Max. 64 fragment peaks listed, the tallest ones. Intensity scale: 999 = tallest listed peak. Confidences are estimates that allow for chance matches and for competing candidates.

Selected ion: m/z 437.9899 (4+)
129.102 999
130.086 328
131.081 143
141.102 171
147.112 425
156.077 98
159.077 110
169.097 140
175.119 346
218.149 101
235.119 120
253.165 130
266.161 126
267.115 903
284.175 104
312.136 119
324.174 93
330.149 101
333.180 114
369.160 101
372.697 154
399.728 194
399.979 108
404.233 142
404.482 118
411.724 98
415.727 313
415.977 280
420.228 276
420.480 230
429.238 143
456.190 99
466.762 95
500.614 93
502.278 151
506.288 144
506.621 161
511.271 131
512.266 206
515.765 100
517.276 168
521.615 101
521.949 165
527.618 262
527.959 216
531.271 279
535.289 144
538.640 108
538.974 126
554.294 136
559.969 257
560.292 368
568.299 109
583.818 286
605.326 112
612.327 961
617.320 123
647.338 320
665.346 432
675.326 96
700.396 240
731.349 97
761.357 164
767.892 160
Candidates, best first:
1) APSRNGM[Oxidation]ILKPHFHK 99%
Mods: oxidation on M7
Calculated monoisotopic mass: 1747.9304 Da
Error: +0.0 ppm
Share of listed intensity explained: 32%
Protein match: Large ribosomal subunit protein eL13 (Rpl13, P47963)
Location: 2-16
Species: Mus musculus
Observed mass: 1747.930 Da
Matched peaks:
129.102 y1-H2O
130.086 y1-NH3
141.102 a2
147.112 y1
169.097 b2
266.161 y2-H2O
284.175 y2
333.180 y5++
420.228 y14++++
420.480 y14++++ 13C
527.618 y13+++
559.969 y14+++
568.299 y4
583.818 y9++
665.346 y5

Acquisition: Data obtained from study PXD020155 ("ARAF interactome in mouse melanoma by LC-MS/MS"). Sample source (organism): Mus musculus. The sample: strain: NRAS-mutated mouse melanoma cells; material: cultured melanoma cells; medium: HAM F-12 with 10% fetal bovine serum; extract: anti-ARAF immunoprecipitation, on-bead tryptic digest. Digestion protease: trypsin. Recorded with HCD fragmentation (instrument: Q Exactive HF-X).